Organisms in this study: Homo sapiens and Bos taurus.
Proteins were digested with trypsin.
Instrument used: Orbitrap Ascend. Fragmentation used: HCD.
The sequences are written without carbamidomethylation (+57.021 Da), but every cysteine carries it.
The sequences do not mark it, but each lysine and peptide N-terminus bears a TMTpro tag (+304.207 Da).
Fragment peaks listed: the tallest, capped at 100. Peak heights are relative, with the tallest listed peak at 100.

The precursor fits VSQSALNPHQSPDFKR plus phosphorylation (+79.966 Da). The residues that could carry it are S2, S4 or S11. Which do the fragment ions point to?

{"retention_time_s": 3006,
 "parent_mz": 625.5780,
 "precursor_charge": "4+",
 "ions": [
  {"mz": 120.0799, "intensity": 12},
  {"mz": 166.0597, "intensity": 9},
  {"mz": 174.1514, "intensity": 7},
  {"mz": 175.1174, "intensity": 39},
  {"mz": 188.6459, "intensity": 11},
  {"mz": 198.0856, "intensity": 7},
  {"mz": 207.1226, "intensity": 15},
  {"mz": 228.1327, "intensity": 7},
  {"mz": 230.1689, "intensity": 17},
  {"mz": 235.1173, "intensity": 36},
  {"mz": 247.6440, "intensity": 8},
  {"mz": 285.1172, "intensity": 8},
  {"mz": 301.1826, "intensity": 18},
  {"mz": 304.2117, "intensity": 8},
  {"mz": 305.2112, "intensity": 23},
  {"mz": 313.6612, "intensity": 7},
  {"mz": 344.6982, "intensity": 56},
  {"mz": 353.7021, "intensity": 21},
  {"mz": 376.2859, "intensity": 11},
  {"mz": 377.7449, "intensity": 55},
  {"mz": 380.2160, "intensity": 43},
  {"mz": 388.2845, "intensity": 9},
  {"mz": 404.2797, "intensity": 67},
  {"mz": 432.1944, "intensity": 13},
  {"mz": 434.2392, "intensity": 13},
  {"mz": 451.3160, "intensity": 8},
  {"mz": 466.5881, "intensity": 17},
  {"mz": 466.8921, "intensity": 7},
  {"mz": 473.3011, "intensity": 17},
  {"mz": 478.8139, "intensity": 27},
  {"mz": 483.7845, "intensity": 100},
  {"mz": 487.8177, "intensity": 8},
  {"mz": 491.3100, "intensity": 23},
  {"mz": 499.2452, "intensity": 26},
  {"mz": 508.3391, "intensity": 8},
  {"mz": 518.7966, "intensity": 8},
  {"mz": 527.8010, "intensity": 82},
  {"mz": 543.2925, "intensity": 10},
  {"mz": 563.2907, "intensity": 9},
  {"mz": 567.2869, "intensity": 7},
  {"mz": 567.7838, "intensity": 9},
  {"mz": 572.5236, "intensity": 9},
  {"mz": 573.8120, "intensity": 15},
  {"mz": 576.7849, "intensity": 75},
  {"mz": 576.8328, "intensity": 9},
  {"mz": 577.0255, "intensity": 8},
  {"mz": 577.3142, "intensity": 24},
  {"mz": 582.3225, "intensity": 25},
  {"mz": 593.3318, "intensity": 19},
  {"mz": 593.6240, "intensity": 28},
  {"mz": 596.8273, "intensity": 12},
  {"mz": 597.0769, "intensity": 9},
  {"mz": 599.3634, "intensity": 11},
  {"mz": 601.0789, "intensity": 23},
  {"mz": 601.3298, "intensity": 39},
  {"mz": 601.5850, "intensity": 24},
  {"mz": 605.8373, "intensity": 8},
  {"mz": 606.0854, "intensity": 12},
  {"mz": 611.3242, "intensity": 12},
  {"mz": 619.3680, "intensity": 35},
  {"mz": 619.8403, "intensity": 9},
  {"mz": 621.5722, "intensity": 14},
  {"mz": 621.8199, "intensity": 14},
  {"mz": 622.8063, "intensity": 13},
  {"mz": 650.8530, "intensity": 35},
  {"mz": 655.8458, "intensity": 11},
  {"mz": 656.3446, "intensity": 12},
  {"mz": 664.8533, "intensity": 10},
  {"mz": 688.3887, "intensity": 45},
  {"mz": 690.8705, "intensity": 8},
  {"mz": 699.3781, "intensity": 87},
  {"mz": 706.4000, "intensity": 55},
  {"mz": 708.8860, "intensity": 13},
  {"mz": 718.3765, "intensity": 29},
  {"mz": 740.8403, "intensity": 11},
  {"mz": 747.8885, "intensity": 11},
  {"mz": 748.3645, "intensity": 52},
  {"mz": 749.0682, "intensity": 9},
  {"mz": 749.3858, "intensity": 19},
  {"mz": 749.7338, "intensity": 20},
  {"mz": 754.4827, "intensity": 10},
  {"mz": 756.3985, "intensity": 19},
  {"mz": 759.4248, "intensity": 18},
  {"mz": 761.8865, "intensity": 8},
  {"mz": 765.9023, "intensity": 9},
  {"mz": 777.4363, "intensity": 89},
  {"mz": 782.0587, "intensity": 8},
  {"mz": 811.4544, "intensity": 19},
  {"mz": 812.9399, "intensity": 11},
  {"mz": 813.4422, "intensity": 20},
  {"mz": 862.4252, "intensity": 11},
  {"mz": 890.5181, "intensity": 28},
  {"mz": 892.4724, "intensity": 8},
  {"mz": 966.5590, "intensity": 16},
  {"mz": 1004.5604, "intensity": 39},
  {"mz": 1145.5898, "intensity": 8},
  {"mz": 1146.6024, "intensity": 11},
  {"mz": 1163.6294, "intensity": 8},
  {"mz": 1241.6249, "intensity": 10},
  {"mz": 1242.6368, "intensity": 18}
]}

S11 bears the modification, and the peptide is VSQSALNPHQS(ph)PDFKR. b4 at 706.4000, y9 2+ at 748.3645 and b5 at 777.4363: consistent with S11, not with S4. Compatible with b4 at 706.4000, y9 2+ at 748.3645 and b5 at 777.4363: S11. Not compatible: S2.

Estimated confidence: 99%
Interpreted peaks:
175.1174: y1
304.2117: y2 2+
754.4827: y3
377.7449: y3 2+
966.5590: y5
483.7845: y5 2+
567.2869: y6 2+
466.8921: y8 3+
748.3645: y9 2+
499.2452: y9 3+
404.2797: b1
491.3100: b2
619.3680: b3
706.4000: b4
777.4363: b5
890.5181: b6
1004.5604: b7
619.8403: b9 2+
1163.6294: y7-H3PO4
582.3225: y7-H3PO4 2+
650.8530: y8-H3PO4 2+
699.3781: y9-H3PO4 2+
756.3985: y10-H3PO4 2+
812.9399: y11-H3PO4 2+
473.3011: b2-H2O
688.3887: b4-H2O
759.4248: b5-H2O
611.3242: b9-NH3 2+
718.3765: b11-H3PO4 2+
376.2859: a1
601.0789: precursor-H3PO4 4+
207.1226: internal-PH-CO
228.1327: internal-LN
235.1173: internal-PH
120.0799: F immonium
305.2112: cleaved tag
567.7838: y6 2+ M+1
601.3298: precursor-H3PO4 4+ M+1
601.5850: precursor-H3PO4 4+ M+2
813.4422: y11-H3PO4 2+ M+1